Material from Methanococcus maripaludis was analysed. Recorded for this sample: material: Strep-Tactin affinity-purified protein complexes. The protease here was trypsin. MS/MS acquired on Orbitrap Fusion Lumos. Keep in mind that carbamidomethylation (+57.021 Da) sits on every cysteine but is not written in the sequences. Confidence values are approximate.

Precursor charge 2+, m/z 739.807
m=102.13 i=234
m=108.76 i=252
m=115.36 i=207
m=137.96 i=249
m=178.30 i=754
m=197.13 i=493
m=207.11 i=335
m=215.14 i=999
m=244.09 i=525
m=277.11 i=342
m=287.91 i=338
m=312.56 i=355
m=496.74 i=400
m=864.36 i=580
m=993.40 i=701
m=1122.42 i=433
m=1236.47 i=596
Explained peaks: 215.14 -> a2, 993.40 -> y8, 1236.47 -> y10, 864.36 -> y7
Likeliest peptide: ELNEENEEESEK 90%
Mods: none
Monoisotopic mass: 1477.6056 Da
Bond coverage: 3 of 11
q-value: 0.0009
Taxon: Methanococcus maripaludis
Order taken from the database: E1-L2, N3-E4, N6-K12